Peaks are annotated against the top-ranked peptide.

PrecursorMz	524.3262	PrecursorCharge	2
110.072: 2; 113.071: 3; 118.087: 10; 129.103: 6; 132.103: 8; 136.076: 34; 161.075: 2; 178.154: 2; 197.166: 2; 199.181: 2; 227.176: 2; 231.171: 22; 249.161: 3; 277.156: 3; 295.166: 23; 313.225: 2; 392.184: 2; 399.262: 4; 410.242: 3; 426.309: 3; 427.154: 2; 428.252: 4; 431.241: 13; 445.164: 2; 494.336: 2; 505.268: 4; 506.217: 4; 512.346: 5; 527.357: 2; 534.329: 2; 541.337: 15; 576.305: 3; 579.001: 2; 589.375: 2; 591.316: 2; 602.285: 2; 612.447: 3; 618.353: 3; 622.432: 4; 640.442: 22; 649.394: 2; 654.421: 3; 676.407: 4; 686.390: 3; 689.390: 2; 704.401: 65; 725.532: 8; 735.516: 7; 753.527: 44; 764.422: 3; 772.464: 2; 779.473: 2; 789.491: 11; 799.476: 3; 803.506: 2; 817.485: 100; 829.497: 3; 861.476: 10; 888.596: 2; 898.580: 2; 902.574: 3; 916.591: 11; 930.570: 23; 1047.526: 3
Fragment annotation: 118.087 [y1 +V], 231.171 [y2 +L], 313.225 [b3 +KAI], 428.252 [b4 +D], 541.337 [b5 +I], 704.401 [b6 +Y], 817.485 [b7 +I], 930.570 [b8 +L], 410.242 [b4-H2O], 686.390 [b6-H2O], 799.476 [b7-H2O], 676.407 [a6], 789.491 [a7], 902.574 [a8], 199.181 [int IL-CO], 227.176 [int IL], 249.161 [int IY-CO], 277.156 [int IY], 392.184 [int DIY], 505.268 [int IDIY], 136.076 [imm. Y]
Best hit: KAIDIYILV - high
PTMs: none; Theoretical neutral mass: 1046.6376 Da; Share of listed intensity explained: 58%; Backbone bonds with an ion: 6 of 8; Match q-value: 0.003; Protein: Gamma-aminobutyric acid receptor subunit theta (GABRQ, Q9UN88); Observed mass: 1046.638 Da; Stretches of unproven order: K1-I3

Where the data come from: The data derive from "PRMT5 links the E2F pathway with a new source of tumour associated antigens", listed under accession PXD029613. Organism: Homo sapiens. The sample: strain: HCT116; material: colon cancer cells. These are peptides measured without any protease digest. Instrument | Orbitrap Fusion Lumos.